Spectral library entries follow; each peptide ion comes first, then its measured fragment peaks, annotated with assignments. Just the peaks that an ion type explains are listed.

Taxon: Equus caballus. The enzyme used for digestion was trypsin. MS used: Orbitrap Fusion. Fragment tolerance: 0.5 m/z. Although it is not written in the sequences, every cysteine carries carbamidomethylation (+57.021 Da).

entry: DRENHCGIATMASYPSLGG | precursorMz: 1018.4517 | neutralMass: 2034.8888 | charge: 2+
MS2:
[1606.76, 1.00] [b14]
[952.70, 0.97] [b17++]
[430.27, 0.78] [y5]
[982.39, 0.74] [b8]
[1009.76, 0.62] [prec-H2O++]
[1607.71, 0.54] [b14 isotope]
[981.11, 0.46] [b18++]
[983.46, 0.43] [y10]
[1285.66, 0.42] [b11]
[1356.65, 0.30] [b12]
[961.11, 0.29] [y18++]
[896.11, 0.27] [b16++]
[954.48, 0.26] [a8]
[652.31, 0.23] [b5]
[1443.67, 0.19] [b13]
[593.36, 0.19] [y6]
[751.41, 0.19] [y8]
[984.57, 0.19] [y10 isotope]
[1054.54, 0.17] [y11]
[869.51, 0.17] [b7]
[1286.56, 0.15] [b11 isotope]
[1055.69, 0.13] [y11 isotope]
[1053.56, 0.13] [b9]
$$$$
Match confidence: firm